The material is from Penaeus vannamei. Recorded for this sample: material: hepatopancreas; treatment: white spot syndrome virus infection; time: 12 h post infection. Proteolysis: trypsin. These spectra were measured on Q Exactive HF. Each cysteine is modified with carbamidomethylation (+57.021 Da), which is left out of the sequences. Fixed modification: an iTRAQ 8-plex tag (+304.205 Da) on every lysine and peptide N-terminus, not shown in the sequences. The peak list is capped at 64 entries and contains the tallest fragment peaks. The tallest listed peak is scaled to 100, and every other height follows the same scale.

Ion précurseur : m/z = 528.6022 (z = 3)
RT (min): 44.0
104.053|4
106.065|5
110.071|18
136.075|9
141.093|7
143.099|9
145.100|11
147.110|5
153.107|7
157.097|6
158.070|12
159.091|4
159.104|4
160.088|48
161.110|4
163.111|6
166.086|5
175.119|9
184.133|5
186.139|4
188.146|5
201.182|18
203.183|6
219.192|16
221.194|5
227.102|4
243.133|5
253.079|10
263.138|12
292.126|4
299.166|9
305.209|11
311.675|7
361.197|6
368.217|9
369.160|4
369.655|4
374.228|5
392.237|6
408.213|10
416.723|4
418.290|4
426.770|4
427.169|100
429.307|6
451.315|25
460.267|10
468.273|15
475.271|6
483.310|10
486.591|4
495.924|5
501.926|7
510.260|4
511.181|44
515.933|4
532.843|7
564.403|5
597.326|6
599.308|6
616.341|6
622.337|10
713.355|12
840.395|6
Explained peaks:
- 175.119: y1 +R
- 361.197: y2 +W
- 460.267: y3 +V
- 597.326: y4 +H
- 299.166: y4^2+
- 110.071: immonium H
- 159.091: immonium W
Rank 1: SFADDFHVWR - more likely than not, 80%
Measured neutral mass: 1582.785 Da